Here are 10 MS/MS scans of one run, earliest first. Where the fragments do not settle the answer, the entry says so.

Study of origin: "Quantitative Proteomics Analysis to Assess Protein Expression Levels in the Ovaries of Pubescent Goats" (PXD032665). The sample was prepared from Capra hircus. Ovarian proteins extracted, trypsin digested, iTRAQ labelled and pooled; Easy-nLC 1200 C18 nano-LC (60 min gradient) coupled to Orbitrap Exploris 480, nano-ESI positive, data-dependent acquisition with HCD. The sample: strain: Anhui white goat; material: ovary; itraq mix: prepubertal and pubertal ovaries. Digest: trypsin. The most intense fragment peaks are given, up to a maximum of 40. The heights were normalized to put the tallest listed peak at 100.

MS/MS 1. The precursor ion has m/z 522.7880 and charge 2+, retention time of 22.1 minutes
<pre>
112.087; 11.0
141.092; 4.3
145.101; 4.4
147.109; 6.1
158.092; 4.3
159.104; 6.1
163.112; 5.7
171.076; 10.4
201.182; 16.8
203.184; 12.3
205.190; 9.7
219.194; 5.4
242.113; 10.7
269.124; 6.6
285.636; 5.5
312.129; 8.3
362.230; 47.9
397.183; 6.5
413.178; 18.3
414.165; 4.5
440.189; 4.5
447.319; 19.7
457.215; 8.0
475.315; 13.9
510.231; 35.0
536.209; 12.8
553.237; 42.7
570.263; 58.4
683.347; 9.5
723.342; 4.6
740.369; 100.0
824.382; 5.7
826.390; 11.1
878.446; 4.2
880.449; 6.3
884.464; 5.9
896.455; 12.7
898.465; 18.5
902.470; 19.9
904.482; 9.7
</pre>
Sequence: unassigned
Neutral mass: 1043.561 Da

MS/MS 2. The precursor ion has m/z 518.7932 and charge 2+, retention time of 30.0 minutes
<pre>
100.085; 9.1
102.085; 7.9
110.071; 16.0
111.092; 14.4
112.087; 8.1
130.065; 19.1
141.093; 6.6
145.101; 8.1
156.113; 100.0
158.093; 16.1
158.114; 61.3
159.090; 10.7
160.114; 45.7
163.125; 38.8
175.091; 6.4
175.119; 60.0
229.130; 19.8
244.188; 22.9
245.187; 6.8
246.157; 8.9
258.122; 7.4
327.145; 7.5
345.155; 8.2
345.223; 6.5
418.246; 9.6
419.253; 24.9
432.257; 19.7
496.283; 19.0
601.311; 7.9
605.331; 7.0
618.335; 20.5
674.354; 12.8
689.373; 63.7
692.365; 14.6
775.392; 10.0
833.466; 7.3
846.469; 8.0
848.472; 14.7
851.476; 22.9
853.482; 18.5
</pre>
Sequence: no peptide assigned
Neutral mass: 1035.572 Da

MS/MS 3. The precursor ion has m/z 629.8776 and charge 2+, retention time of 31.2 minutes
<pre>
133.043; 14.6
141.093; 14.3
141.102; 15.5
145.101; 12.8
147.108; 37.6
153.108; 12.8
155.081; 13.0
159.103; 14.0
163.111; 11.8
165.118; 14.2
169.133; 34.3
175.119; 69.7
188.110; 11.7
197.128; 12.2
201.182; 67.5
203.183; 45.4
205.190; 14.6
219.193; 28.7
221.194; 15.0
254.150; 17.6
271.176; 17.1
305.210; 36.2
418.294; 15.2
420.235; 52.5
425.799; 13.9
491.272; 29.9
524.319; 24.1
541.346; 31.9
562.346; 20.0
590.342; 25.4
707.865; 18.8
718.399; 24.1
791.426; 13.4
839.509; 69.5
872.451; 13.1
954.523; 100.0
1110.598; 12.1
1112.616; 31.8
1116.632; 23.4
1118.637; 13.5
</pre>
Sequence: [iTRAQ8plex]-DAVQPGVLR
How sure: weak
Alternatives: -
Neutral mass: 1257.741 Da
Fragment ions: 954.523: b(7)-NH3+, 175.119: y(1)+, 839.509: y(8)+, 420.235: b(1)+, 305.210: cleaved tag, 541.346: y(5)+, 491.272: b(2)+, 590.342: b(3)+, 718.399: b(4)+, 524.319: y(5)-NH3+, 562.346: a(3)+, 254.150: int(PGV), 271.176: y(5)++, 155.081: int(PG)

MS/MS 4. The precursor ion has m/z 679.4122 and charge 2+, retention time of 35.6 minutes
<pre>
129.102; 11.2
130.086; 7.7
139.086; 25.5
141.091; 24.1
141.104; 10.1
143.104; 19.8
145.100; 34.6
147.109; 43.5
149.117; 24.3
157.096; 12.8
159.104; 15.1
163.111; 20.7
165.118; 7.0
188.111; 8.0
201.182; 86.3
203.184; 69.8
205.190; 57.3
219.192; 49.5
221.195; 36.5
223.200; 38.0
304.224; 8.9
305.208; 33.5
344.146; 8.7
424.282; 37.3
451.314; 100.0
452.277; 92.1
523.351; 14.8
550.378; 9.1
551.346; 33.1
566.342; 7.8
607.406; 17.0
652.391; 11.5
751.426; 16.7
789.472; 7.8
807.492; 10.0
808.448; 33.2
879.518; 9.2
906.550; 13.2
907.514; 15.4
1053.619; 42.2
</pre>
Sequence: [iTRAQ8plex]-FVEAGVK[iTRAQ8plex]
How sure: moderate
Alternatives: -
Neutral mass: 1356.810 Da
Fragment ions: 451.314: y(1)+, 452.277: b(1)+, 424.282: a(1)+, 305.208: cleaved tag, 808.448: b(5)+, 551.346: b(2)+, 607.406: y(3)+, 751.426: b(4)+, 907.514: b(6)+, 523.351: a(2)+, 906.550: y(6)+, 652.391: a(3)+, 807.492: y(5)+, 879.518: a(6)+, 550.378: y(2)+, 789.472: y(5)-H2O+

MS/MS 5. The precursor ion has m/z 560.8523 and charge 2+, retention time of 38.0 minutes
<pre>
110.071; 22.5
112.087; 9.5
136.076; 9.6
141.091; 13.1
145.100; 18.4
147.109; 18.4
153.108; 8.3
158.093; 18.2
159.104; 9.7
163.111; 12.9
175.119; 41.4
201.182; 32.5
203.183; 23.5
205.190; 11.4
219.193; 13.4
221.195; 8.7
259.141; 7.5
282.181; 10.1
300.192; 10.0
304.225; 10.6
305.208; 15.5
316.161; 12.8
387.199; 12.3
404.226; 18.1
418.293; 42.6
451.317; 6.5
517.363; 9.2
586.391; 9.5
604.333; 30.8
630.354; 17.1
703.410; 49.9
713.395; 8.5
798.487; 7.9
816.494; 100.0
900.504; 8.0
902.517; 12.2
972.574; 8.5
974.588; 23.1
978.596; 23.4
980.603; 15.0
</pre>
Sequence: [iTRAQ8plex]-LVSIAGTR
How sure: moderate
Alternatives: -
Neutral mass: 1119.690 Da
Fragment ions: 703.410: y(7)+, 418.293: b(1)+, 175.119: y(1)+, 604.333: y(6)+, 158.093: y(1)-NH3+, 404.226: y(4)+, 316.161: y(3)-NH3+, 387.199: y(4)-NH3+, 282.181: int(VSI-H2O), 300.192: int(VSI), 112.087: immonium R-NH3, 586.391: b(3)-H2O+, 517.363: b(2)+, 259.141: y(2)-NH3+

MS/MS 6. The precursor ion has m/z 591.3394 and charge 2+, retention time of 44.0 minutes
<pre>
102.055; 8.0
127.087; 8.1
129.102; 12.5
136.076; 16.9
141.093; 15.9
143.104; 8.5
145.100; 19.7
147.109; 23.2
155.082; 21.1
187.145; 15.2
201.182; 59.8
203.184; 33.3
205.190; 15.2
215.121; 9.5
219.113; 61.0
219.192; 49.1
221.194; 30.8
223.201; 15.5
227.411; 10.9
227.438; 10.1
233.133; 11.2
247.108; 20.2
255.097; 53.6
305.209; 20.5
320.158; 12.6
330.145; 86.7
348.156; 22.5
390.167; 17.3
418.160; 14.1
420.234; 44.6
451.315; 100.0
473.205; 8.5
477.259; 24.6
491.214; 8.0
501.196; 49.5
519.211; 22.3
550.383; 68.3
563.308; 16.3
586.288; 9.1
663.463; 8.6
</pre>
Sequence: [Acetyl]-M[Oxidation]TVELVK[iTRAQ8plex]
How sure: weak
Alternatives: -
Neutral mass: 1180.664 Da
Fragment ions: 451.315: y(1)+, 550.383: y(2)+, 501.196: b(4)-H2O+, 519.211: b(4)+, 305.209: cleaved tag, 390.167: b(3)+, 663.463: y(3)+, 102.055: immonium E, 491.214: a(4)+

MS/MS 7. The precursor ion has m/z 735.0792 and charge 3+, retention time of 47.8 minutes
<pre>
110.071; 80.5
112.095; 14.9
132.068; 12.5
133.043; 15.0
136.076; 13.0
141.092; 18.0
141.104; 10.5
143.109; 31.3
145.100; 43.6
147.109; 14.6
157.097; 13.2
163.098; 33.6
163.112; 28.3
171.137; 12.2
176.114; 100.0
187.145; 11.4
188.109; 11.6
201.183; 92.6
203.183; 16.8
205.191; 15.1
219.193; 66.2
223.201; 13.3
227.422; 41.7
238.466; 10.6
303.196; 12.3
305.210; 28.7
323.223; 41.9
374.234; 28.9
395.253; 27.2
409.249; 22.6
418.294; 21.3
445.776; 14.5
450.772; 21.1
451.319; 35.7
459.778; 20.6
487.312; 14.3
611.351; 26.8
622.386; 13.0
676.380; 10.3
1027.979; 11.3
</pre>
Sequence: not identified
Neutral mass: 2202.216 Da

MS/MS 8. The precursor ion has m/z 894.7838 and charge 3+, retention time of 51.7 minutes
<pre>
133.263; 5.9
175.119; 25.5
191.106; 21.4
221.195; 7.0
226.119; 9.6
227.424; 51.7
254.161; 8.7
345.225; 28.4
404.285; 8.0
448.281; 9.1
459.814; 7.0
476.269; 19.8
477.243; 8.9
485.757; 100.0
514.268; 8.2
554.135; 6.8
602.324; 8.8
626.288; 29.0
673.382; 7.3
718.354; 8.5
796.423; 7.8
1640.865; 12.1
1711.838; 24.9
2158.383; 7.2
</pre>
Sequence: unassigned
Neutral mass: 2681.330 Da

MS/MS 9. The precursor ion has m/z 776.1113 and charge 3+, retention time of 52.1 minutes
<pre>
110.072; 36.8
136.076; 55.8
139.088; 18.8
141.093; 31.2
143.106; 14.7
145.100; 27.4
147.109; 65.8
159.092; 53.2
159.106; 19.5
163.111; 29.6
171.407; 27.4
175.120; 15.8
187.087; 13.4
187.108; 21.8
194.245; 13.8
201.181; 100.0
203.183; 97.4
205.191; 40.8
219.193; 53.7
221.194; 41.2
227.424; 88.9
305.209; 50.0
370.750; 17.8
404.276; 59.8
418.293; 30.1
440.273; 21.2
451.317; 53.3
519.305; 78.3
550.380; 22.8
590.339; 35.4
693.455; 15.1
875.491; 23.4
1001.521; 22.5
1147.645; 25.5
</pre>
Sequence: not identified
Neutral mass: 2325.312 Da

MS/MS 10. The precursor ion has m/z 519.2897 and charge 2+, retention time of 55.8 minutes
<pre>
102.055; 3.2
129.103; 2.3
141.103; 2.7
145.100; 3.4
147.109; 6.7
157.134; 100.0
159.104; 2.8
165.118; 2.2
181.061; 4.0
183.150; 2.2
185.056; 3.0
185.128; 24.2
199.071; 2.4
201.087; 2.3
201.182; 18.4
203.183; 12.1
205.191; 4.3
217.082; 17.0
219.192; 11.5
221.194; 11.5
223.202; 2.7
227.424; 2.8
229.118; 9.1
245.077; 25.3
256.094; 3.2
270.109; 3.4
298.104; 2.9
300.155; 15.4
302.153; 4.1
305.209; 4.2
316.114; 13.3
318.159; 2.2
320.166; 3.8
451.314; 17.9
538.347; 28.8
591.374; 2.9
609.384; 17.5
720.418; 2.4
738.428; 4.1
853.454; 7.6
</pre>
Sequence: [Acetyl]-ADSLASK[iTRAQ8plex]
How sure: weak
Alternatives: [Acetyl]-ADSIASK[iTRAQ8plex] [very weak]
Neutral mass: 1036.565 Da
Fragment ions for the leading candidate: 538.347: y(2)+, 451.314: y(1)+, 609.384: y(3)+, 316.114: b(3)+, 591.374: y(3)-H2O+, 298.104: b(3)-H2O+, 201.087: a(2)+